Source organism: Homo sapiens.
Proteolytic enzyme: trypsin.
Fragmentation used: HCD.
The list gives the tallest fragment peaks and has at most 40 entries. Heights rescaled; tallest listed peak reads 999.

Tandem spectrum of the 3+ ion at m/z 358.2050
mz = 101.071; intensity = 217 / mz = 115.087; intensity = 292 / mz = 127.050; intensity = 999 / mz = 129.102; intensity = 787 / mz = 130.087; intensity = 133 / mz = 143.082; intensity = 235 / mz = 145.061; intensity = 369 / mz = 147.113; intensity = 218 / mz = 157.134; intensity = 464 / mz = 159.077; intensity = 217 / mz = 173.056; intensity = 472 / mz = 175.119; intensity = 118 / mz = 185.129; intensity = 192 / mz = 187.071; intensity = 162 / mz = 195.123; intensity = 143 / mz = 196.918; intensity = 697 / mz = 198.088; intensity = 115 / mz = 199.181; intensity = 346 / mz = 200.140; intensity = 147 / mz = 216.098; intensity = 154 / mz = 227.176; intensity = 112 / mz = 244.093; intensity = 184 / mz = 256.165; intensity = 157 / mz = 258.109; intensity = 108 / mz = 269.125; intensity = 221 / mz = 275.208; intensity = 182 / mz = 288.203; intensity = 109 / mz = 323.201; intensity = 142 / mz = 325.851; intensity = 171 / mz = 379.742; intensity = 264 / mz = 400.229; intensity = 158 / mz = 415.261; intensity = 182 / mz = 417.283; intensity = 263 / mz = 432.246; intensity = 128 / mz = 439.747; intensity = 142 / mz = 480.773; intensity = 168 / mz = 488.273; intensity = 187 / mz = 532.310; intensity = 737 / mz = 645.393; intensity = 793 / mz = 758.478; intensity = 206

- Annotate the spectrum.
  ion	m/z
y1-H2O	129.102
y1-NH3	130.087
a2	145.061
y1	147.113
b2	173.056
a3	216.098
b3	244.093
int. AAL	256.165
int. DAA	258.109
y2	275.208
y6²⁺	323.201
y7²⁺	379.742
y8²⁺	415.261
y4	417.283
y5	532.310
y6	645.393
y7	758.478

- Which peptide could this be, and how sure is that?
  * GDAALLDAAKK (99%)

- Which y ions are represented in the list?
  y1, y2, y4, y5, y6, y7 and y8.

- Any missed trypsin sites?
  1 (after K10).